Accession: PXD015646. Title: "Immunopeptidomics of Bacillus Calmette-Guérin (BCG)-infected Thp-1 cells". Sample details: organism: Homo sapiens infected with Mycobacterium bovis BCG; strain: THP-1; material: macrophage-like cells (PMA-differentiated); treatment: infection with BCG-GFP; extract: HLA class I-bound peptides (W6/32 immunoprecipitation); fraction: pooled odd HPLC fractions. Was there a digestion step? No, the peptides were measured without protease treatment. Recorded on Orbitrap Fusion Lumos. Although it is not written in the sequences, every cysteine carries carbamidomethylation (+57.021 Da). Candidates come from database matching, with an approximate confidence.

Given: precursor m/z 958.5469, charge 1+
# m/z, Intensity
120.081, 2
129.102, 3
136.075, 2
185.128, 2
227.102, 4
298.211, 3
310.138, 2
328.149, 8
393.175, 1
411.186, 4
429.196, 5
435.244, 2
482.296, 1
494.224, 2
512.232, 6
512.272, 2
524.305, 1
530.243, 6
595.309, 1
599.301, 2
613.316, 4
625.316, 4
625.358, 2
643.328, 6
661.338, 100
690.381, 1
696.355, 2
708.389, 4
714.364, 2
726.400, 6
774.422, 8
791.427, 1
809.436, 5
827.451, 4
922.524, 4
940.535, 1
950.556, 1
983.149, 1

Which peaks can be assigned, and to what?
y4 435.244
y6 661.338
y7 774.422
b2 185.128
b3 298.211
b5 524.305
b6 625.358
b7 726.400
b8 827.451
y6-H2O 643.328
b7-H2O 708.389
b8-H2O 809.436
precursor-H2O 940.535
internal-PE 227.102
internal-PET-H2O 310.138
internal-PET 328.149
internal-PETT 429.196
internal-PETTT 530.243

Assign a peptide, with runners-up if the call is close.
1. ALIPETTTL (very strong)

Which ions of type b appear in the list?
b2, b3, b5, b6, b7 and b8.